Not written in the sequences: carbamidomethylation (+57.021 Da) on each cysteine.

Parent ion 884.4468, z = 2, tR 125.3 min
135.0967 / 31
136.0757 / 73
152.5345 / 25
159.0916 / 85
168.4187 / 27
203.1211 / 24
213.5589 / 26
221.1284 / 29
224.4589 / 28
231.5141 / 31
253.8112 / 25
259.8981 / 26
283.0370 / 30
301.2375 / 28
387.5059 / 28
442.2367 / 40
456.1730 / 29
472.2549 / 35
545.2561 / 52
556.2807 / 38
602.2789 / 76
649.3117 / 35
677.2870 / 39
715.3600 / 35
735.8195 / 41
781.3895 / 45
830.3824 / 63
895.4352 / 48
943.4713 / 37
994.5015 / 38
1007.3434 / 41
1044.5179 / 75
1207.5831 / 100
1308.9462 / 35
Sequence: ATFAGLYTLDIGPEGDK (0.90)
Elemental formula: C80H122N18O27; Calculated monoisotopic mass: 1766.8727 Da; Precursor error: +3.6 ppm; Cleavages seen: 7 of 16; Protein match: Glutathione synthetase (GSS, A0A671UDV2); Protein's organism: Sparus aurata; Precursor neutral mass: 1766.879 Da
Marked peaks: 136.0757: imm. Y; 545.2561: y5; 602.2789: y6; 715.3600: y7; 830.3824: y8; 943.4713: y9; 1044.5179: y10; 1207.5831: y11

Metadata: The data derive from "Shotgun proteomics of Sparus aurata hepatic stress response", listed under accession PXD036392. The sample comes from Sparus aurata. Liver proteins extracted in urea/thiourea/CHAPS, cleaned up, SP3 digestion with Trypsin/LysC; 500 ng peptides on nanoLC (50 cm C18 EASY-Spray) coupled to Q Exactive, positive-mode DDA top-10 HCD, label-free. Recorded for this sample: material: liver; trial: overcrowding; time: 54 days. The sample was digested using trypsin. The spectra were recorded on Q Exactive.